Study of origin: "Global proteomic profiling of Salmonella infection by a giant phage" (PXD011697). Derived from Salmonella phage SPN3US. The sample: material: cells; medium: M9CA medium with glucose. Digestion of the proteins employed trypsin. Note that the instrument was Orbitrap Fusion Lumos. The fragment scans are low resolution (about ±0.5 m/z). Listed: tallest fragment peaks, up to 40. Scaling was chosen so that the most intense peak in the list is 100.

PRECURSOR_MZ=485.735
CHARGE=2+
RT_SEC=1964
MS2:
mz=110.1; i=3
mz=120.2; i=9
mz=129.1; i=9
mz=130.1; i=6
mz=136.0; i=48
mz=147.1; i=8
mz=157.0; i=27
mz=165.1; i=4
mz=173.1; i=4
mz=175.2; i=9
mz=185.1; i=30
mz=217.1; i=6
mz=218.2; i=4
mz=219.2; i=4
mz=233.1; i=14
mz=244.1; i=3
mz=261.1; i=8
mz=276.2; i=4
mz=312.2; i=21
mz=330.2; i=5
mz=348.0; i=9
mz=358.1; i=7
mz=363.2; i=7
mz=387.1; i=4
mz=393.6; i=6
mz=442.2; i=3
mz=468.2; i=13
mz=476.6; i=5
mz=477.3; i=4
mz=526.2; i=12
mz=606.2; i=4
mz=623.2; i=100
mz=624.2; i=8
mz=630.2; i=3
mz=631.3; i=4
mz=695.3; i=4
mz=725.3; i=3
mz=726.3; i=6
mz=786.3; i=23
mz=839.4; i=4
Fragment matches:
175.2,y1 +R
276.2,y2 +T
363.2,y3 +S
526.2,y4 +Y
623.2,y5 +P
312.2,y5^2+
786.3,y6 +Y
393.6,y6^2+
442.2,y7^2+ +P
185.1,b2 +SP
348.0,b3 +Y
695.3,b6 +PYS
606.2,y5-17
330.2,b3-18
157.0,a2 or y1-18
136.0,Y immonium
624.2,y5 isotope
Candidate: SPYPYSTR
Reliability: confident, 99%
Other contenders: none
Formula: C44H63N11O14; Calculated mass: 969.4556 Da; Backbone bonds with an ion: 7 of 7; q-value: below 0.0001; Precursor neutral mass: 969.455 Da; Residues the ladder does not order: none